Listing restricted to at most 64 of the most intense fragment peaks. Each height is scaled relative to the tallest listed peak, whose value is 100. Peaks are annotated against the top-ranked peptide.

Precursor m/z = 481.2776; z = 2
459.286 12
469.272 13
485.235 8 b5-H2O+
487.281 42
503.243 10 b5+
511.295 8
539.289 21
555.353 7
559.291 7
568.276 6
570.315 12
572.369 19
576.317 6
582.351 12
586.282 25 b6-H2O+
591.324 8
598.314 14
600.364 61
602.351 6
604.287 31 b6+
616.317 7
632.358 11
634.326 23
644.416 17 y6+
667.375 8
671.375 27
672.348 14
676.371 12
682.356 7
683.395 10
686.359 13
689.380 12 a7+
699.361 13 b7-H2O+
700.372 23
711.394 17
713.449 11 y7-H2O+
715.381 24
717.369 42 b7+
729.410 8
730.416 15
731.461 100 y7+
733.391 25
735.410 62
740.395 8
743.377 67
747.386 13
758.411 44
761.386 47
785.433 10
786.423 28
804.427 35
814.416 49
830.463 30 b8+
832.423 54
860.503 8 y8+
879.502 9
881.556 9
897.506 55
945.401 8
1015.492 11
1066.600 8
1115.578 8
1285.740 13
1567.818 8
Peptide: TESGKTLLL (secure)
Elemental formula: C42H76N10O15
Error: -8.8 ppm
Share of listed intensity explained: 23%
Bonds covered: 7 of 8
Source protein: Calcineurin-binding protein cabin-1 (CABIN1, Q9Y6J0)
Residues: 1853-1861
Species: Homo sapiens
Residues the ladder does not order: G4-K5

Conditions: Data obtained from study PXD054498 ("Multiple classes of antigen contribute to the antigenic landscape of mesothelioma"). The sample originates from Homo sapiens. Experimental condition: material: pleural effusion cells; clinical group: epithelioid malignant pleural mesothelioma; extract: HLA class I peptides (W6/32 immunoprecipitation). No enzymatic digestion preceded the measurement of these peptides. The mass spectrometer used for acquisition was Bruker Daltonics timsTOF series.